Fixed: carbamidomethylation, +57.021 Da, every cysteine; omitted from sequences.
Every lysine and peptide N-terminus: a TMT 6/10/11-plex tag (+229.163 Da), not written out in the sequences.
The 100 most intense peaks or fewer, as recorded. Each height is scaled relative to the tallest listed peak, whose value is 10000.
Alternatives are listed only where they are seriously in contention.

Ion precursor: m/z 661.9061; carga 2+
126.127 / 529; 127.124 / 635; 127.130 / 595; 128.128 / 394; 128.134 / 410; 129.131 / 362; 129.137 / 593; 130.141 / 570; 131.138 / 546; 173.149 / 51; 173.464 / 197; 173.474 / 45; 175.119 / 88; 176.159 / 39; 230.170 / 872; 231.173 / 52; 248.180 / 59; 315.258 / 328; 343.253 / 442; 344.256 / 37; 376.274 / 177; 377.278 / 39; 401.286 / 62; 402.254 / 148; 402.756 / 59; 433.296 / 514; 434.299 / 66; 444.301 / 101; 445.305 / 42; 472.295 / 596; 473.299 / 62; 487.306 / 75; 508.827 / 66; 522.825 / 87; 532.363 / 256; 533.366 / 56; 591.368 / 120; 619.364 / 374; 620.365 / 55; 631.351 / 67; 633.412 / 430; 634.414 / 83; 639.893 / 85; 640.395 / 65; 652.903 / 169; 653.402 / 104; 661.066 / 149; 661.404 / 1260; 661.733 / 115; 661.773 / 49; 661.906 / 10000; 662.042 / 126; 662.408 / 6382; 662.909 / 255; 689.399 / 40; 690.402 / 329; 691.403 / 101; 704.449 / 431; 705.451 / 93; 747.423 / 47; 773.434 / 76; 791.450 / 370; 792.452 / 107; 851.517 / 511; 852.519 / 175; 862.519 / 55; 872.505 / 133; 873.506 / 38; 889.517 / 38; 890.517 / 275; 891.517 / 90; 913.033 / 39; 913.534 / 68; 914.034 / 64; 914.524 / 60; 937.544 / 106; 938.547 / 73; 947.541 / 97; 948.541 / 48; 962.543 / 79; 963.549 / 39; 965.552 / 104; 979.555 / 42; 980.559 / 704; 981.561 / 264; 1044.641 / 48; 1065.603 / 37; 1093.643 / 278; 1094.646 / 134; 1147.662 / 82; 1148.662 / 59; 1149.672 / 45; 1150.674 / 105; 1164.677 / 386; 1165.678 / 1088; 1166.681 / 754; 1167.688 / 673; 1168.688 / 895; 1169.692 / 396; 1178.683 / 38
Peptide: IEFATVGK
Reliability: 99%
Modified residues: only the fixed ones
Elemental formula: C56[13C]8H105N11[15N]2O16
Precursor error: -2.6 ppm
Intensity explained: 77%
From protein: Proteasome subunit alpha type (CTHT_0064110, G0SEK9)
Protein positions: 210-217
Species: Chaetomium thermophilum
Measured neutral mass: 1321.798 Da
Order not fixed by the main ion series: none
Identified fragments: {"376.274": "y(1)", "433.296": "y(2)", "532.363": "y(3)", "633.412": "y(4)", "704.449": "y(5)", "851.517": "y(6)", "980.559": "y(7)", "343.253": "b(1)", "472.295": "b(2)", "619.364": "b(3)", "690.402": "b(4)", "791.450": "b(5)", "890.517": "b(6)", "947.541": "b(7)", "962.543": "y(7)-H2O", "773.434": "b(5)-H2O", "872.505": "b(6)-H2O", "315.258": "a(1)", "444.301": "a(2)", "591.368": "a(3)", "662.408": "a(4)", "862.519": "a(6)", "652.903": "p-H2O++", "661.906": "p++", "230.170": "intact tag", "126.127": "reporter ion", "127.124": "reporter ion", "127.130": "reporter ion", "128.128": "reporter ion", "128.134": "reporter ion", "129.131": "reporter ion", "129.137": "reporter ion", "130.141": "reporter ion", "131.138": "reporter ion", "231.173": "intact tag 13C", "344.256": "b(1) 13C", "377.278": "y(1) 13C", "434.299": "y(2) 13C", "445.305": "a(2) 13C", "473.299": "b(2) 13C", "533.366": "y(3) 13C", "620.365": "b(3) 13C", "634.414": "y(4) 13C", "653.402": "p-H2O++ 13C", "691.403": "b(4) 13C", "705.451": "y(5) 13C", "792.452": "b(5) 13C", "852.519": "y(6) 13C", "873.506": "b(6)-H2O 13C", "891.517": "b(6) 13C", "948.541": "b(7) 13C", "963.549": "y(7)-H2O 13C", "981.561": "y(7) 13C"}
Probable co-eluting peptide: KTDLGAPGPGIDLLR/3 at m/z 661.07, with y(1) 175.119, y(3) 401.286, y(9) 937.544, b(6) 1044.641, y(11) 1065.603, y(12) 1178.683

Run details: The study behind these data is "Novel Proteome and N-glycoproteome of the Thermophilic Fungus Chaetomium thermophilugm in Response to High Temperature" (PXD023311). Sample organism: Thermochaetoides thermophila. Sample details: strain: CGMCC 3.17990; material: mycelium; medium: CCM medium; time: 3 days growth; temperature: 30, 50 and 55 °C mixed in one TMT set; fraction: 13. Proteolysis: trypsin. Run on Q Exactive Plus, fragmented with HCD.